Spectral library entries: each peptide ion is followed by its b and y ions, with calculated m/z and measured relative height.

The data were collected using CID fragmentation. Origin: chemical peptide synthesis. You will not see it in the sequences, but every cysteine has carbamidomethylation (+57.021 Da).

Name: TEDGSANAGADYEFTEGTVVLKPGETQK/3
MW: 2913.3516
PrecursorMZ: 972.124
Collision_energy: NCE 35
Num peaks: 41
346.124 2 b3
490.178 3 b5
561.215 3 b6
600.353 1 y11++
628.864 2 y12++
659.336 10 y6
675.258 5 b7
693.385 3 y13++
743.909 2 y14++
746.295 8 b8
787.431 8 y7
803.317 1 b9
817.443 1 y15++
874.354 7 b10
881.965 9 y16++
900.515 26 y8
963.496 15 y17++
989.381 3 b11
999.583 7 y9
1021.010 28 y18++
1056.528 22 y19++
1085.039 100 y20++
1098.652 3 y10
1120.558 55 y21++
1128.519 1 b22++
1152.444 2 b12
1177.045 3 b23++
1177.579 57 y22++
1199.699 3 y11
1213.098 24 y23++
1256.721 17 y12
1270.077 3 b25++
1281.487 2 b13
1285.125 11 y25++
1320.601 2 b26++
1342.638 42 y26++
1384.630 3 b27++
1385.763 2 y13
1428.555 1 b14
1486.811 2 y14
1762.922 1 y16

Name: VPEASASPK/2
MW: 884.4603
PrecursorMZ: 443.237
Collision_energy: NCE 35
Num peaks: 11
197.128 3 b2
244.166 3 y2
326.171 2 b3
331.198 2 y3
393.703 100 y8++
397.208 1 b4
402.235 1 y4
489.267 3 y5
560.304 6 y6
689.346 10 y7
786.399 5 y8

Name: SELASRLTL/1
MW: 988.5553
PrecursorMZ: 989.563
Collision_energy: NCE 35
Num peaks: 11
330.166 5 b3
401.203 4 b4
488.235 2 b5
502.335 2 y4
589.367 4 y5
644.336 35 b6
660.404 10 y6
757.420 7 b7
773.488 100 y7
858.468 14 b8
902.531 2 y8

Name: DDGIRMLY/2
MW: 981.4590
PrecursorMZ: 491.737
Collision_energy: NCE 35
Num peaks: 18
182.081 62 y1
231.061 11 b2
279.138 3 b5++
288.083 9 b3
295.165 18 y2
344.658 4 b6++
348.199 3 y5++
376.710 19 y6++
401.167 80 b4
426.206 8 y3
434.223 7 y7++
557.268 8 b5
582.307 52 y4
688.308 11 b6
695.391 7 y5
752.412 29 y6
801.392 100 b7
867.439 1 y7